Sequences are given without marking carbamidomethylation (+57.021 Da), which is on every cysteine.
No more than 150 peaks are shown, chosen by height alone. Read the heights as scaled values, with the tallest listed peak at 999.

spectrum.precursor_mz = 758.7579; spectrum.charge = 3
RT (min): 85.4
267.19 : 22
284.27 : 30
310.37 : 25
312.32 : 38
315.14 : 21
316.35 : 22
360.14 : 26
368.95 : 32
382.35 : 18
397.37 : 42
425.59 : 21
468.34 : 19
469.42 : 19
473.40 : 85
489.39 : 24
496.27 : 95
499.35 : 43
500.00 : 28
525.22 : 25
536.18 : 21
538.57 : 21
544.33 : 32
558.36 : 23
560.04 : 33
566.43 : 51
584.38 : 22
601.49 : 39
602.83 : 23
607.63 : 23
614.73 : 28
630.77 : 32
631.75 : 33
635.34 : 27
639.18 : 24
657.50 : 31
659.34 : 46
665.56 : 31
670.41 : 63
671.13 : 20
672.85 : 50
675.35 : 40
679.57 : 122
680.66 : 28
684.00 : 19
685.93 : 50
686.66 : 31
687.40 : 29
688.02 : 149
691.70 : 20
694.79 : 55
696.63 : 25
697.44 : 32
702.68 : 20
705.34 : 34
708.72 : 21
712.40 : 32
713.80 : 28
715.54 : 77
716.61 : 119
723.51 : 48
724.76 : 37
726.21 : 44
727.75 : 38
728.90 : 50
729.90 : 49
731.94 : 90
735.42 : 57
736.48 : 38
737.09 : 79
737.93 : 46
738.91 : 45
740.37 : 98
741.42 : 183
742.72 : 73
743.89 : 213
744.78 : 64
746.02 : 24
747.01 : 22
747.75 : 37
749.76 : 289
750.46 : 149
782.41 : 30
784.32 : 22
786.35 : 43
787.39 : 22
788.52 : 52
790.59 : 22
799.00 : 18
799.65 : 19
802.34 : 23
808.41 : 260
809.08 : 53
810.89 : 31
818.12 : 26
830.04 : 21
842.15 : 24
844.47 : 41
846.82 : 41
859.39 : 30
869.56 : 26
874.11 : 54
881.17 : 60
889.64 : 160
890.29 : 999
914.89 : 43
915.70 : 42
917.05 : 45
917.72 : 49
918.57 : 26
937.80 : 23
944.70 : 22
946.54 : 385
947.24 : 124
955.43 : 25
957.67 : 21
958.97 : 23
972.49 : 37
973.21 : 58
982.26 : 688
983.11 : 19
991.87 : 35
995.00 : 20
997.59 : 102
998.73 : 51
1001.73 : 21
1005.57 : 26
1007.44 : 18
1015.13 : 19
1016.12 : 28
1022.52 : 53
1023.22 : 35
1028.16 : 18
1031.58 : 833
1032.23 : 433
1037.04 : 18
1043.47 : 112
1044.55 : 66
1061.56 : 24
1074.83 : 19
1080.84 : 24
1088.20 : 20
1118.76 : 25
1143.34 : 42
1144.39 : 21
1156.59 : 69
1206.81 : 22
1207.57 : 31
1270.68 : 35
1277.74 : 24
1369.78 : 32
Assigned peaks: 890.29 = y15++; 1031.58 = y18++; 982.26 = y17++; 946.54 = y16++; 808.41 = y14++ or b15-H2O++; 743.89 = y13++; 688.02 = b12++; 679.57 = y12++; 997.59 = y9+; 496.27 = b5+; 788.52 = b7+; 998.73 = y9+ isotope; 659.34 = b6+; 312.32 = b3+; 712.40 = y6+; 1277.74 = b11+
Suggested sequence: VLVALYEEPEK[+6.0201]PTSALDFLK[+6.0201] 99%
Elemental formula: C94[13C]12H168N22O32
Monoisotopic mass: 2273.2598 Da
Bond coverage: 10 of 19
Protein match: c-Myc-binding protein (Mycbp, Q9EQS3)
Measured neutral mass: 2273.252 Da
Order taken from the database: V1-L2, P9-K11, T13-S14, A15-K20

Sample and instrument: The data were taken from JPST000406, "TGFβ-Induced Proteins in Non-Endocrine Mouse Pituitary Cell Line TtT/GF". The origin of the sample is Mus musculus. The sample: strain: TtT/GF; material: cultured cells; silac mix: vehicle (light) and TGFβ (heavy); fraction: fraction 4. Enzyme: trypsin. Spectra from LTQ Orbitrap. Expect fragment mass errors of up to 0.5 m/z.